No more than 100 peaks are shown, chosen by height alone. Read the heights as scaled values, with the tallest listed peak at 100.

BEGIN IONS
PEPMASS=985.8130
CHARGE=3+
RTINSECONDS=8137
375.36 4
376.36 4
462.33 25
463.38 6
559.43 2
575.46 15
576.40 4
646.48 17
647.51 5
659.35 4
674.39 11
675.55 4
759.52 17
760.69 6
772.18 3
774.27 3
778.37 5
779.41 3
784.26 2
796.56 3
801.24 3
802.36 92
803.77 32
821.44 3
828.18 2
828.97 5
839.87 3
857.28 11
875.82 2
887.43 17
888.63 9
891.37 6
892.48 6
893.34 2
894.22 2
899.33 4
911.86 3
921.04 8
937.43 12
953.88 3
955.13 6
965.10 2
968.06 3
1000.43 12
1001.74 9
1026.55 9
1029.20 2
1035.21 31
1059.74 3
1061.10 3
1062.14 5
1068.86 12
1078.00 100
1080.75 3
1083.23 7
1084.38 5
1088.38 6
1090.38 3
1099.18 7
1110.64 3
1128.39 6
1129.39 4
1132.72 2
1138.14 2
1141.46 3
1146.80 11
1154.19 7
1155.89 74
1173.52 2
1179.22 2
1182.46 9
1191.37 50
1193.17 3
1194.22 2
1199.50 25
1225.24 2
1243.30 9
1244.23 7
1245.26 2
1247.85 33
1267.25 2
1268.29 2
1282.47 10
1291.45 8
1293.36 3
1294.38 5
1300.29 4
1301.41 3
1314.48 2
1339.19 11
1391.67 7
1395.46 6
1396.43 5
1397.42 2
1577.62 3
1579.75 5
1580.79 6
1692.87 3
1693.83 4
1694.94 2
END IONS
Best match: [+229.1629]-EEADQPPSC[+57.0215]GPEDDAQLQLALSLSR
Certainty: 99%
PTMs: a TMT 6/10/11-plex tag on the N-terminus and carbamidomethylation on C9; Formula: C120[13C]4H200N33[15N]O47S; Theoretical neutral mass: 2954.4130 Da; Precursor error: +1.4 ppm; Explained intensity: 66%; Taxon: Homo sapiens; Observed mass: 2954.417 Da
Identified fragments:
375.36 y_3
462.33 y_4
463.38 y_4 isotope
559.43 b_3
575.46 y_5
576.40 y_5 isotope
646.48 y_6
647.51 y_6 isotope
674.39 b_4
675.55 b_4 isotope
759.52 y_7
760.69 y_7 isotope
802.36 b_5
821.44 b_13²⁺
857.28 y_16²⁺
887.43 y_8
899.33 b_6
937.43 y_17²⁺
1000.43 y_9
1029.20 y_19²⁺
1035.21 b_17²⁺
1068.86 y_20-H2O²⁺
1078.00 y_20²⁺
1146.80 b_19-H2O²⁺
1155.89 b_19²⁺
1191.37 b_20²⁺
1199.50 y_22²⁺ or y_11
1247.85 b_21²⁺
1282.47 b_10-H2O or b_22-H2O²⁺
1291.45 b_22²⁺

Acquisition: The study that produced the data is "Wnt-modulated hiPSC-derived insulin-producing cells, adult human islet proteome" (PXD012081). Sample species: Homo sapiens. Protease: trypsin. Mass spectrometer Orbitrap Fusion, fragmentation CID. Fragment m/z values are accurate only to about 0.5.